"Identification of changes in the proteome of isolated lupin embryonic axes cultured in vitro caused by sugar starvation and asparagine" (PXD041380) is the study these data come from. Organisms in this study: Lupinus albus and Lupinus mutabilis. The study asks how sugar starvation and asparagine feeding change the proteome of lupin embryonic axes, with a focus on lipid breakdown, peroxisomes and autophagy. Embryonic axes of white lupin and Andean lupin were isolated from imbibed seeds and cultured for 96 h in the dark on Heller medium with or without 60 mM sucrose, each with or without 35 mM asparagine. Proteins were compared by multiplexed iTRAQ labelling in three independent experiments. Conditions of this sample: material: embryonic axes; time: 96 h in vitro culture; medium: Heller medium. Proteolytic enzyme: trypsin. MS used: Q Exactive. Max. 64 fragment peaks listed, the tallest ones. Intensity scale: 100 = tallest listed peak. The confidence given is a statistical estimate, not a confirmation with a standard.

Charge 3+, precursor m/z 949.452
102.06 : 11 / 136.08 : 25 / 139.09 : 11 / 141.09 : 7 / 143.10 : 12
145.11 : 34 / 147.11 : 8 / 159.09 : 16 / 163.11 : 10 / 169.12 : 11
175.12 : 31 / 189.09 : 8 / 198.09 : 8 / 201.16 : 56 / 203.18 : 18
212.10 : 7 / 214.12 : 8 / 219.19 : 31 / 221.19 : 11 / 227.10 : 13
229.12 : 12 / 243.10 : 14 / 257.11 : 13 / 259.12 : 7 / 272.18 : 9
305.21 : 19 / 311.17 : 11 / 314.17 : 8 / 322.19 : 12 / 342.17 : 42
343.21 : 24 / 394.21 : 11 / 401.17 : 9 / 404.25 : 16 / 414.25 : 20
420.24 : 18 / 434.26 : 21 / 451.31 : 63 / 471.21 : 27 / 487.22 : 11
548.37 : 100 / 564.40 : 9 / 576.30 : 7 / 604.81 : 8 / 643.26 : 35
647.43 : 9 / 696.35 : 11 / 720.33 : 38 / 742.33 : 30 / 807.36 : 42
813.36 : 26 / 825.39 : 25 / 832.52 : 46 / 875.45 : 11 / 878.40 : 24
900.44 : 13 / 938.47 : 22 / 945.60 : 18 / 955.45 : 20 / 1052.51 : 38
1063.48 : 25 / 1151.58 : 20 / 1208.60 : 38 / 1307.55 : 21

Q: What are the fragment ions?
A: y1 +R = 175.12 | y2 +F = 322.19 | y6 = 720.33 | y7 +S = 807.36 | y8 +A = 878.40 | y10 +GQ = 1063.48 | y12 +DE = 1307.55 | b1 +[iTRAQ8plex]-E = 434.26 | b3 +FD = 696.35 | b4 +E = 825.39 | b5 +L = 938.47 | b6 +N = 1052.51 | b7 +V = 1151.58 | b8 +G = 1208.60 | cleaved tag = 305.21

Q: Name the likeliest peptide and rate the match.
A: {"[iTRAQ8plex]-EFDELNVGFALDEGQASPGDEFR": "99%"}

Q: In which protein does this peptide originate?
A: N-acyl-aliphatic-L-amino acid amidohydrolase (Lalb_Chr10g0101881, A0A6A4PX05, Lupinus albus), residues 184 to 206 (other genes whose proteins hold it: 1).